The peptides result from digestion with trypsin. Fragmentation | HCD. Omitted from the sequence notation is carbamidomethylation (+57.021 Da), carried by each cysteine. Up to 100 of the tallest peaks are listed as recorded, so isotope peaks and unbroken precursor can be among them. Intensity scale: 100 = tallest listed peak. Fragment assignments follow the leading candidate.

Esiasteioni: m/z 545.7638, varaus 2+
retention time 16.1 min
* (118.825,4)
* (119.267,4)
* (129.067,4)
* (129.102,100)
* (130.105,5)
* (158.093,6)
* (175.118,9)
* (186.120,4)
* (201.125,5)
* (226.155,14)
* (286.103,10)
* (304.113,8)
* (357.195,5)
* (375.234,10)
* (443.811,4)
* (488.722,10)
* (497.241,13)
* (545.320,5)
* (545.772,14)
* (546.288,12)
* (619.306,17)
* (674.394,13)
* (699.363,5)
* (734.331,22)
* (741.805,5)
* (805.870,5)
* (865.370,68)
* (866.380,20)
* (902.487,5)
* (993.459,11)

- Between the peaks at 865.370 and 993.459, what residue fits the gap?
  Here the gap is 128.089, a match for lysine (K) with its residue mass of 128.095.

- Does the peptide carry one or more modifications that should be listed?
  No, none to report.

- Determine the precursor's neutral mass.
  A neutral mass of 1089.513 Da follows from (m/z − 1.00728) × 2.

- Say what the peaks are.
  158.093 -> y1-NH3, 175.118 -> y1, 201.125 -> internal-IS, 226.155 -> b2, 357.195 -> b3, 375.234 -> y3, 488.722 -> y8-NH3^2, 497.241 -> y8^2, 619.306 -> y5, 734.331 -> y6, 865.370 -> y7, 866.380 -> y7 13C, 993.459 -> y8

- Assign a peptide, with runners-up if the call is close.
  PKMDEDISR
Estimated confidence: confident

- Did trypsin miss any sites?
  Yes, 1; the enzyme did not cut after K2.

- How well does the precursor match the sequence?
  The calculated m/z comes out at 545.7635, for an error of +0.5 ppm.